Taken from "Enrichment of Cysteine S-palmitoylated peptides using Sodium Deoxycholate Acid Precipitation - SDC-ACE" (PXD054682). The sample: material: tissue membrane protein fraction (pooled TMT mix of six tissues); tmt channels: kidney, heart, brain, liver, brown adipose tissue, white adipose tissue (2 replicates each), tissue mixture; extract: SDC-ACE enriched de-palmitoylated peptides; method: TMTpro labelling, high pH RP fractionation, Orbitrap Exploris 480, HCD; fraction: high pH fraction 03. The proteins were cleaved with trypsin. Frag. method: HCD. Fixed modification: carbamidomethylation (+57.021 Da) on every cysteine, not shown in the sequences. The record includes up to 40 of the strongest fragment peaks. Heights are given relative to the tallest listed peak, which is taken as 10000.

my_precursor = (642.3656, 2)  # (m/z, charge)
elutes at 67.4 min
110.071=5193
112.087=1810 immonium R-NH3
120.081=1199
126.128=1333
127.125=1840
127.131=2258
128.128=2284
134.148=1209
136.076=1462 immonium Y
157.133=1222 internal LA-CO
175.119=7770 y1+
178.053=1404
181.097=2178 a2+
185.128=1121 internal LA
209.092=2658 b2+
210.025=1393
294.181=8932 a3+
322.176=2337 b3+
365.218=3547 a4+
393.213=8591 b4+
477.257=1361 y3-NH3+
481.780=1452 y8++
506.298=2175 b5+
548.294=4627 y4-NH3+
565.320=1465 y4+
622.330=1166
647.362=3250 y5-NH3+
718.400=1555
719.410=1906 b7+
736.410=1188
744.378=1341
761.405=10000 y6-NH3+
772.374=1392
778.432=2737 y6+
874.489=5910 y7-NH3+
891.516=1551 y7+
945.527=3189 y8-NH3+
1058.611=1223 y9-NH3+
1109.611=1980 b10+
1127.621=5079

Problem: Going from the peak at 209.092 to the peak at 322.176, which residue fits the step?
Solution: The peaks are 113.084 apart, matching leucine or isoleucine (L/I) with residue mass 113.084.

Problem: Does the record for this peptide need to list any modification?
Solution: Yes, cyclisation to pyroglutamate on the N-terminus.

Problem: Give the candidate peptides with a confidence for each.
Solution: [Gln->pyro-Glu]-QPLALNVAYRR (secure)

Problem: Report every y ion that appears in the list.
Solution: y1, y4, y6, y7 and y8.

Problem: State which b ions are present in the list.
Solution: b2, b3, b4, b5, b7 and b10.